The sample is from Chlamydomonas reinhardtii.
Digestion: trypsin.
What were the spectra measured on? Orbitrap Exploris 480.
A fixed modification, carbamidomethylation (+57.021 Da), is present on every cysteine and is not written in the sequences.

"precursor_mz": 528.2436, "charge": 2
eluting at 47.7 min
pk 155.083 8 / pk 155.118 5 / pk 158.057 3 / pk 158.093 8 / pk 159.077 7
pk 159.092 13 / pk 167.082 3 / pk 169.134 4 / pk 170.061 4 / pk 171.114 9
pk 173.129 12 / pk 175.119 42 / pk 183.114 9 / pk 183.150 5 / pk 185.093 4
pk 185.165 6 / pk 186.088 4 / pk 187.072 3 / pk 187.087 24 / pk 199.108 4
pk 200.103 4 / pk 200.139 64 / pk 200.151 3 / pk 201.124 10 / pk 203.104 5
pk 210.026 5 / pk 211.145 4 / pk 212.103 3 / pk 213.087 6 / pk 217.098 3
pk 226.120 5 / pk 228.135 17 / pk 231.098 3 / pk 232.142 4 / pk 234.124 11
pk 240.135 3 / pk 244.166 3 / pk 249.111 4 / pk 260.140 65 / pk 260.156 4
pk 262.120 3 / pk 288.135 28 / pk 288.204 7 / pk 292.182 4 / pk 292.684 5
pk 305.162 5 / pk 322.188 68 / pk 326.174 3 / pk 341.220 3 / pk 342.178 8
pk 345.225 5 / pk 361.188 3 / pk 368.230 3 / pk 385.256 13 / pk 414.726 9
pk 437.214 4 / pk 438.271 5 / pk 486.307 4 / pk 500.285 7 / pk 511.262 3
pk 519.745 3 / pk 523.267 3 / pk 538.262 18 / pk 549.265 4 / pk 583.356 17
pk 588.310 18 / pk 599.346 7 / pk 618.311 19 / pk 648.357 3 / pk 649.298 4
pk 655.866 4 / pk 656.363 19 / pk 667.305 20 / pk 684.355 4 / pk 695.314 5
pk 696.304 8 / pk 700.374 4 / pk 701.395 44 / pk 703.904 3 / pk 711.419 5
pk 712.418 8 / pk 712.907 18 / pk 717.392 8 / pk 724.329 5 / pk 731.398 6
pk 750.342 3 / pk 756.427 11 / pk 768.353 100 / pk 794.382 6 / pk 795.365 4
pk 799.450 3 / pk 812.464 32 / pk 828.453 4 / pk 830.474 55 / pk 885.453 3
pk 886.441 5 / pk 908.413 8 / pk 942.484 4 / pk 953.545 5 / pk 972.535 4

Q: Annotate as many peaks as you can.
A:
175.119 → y1 +R
322.188 → y2 +F
437.214 → y3 +D
538.262 → y4 +T
667.305 → y5 +E
768.353 → y6 +T
288.135 → b2 +TW
158.093 → y1-NH3
305.162 → y2-NH3
649.298 → y5-H2O
750.342 → y6-H2O
260.140 → a2
361.188 → a3
159.092 → immonium W

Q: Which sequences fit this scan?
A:
* TWTETDFR (very strong, 99%)